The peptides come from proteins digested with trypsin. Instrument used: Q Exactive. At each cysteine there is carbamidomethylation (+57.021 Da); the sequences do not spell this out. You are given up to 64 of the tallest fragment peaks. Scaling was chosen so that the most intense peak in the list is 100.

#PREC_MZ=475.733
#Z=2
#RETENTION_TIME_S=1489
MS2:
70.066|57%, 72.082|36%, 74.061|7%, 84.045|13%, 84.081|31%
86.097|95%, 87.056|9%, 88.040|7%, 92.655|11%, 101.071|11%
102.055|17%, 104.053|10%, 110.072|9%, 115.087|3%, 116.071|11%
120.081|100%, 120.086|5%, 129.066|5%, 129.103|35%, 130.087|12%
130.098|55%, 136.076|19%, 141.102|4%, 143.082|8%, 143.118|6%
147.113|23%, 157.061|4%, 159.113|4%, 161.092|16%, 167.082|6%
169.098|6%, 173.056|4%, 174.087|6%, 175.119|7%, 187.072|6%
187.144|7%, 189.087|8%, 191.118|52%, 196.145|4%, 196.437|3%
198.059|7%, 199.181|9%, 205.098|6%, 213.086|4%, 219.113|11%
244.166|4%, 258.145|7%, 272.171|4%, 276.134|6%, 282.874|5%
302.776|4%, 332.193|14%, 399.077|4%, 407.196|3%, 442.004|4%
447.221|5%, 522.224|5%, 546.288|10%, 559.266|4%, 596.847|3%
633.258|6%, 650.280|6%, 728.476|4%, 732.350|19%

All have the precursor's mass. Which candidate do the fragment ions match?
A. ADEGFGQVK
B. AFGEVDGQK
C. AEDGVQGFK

B, peptide AFGEVDGQK. Count the b and y ions that match: 2 for A, 7 for B and 1 for C.

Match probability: 99%
Identified fragments: imm. V at 72.082, imm. E-H2O at 84.045, imm. K-NH3 at 84.081, imm. D at 88.040, imm. Q at 101.071, imm. E at 102.055, imm. F at 120.081, y1-H2O at 129.103, y1-NH3 at 130.087, y1 at 147.113, a2 at 191.118, b2 at 219.113, y2-NH3 at 258.145, b3 at 276.134, y3 at 332.193, y4 at 447.221, y5 at 546.288, y7 at 732.350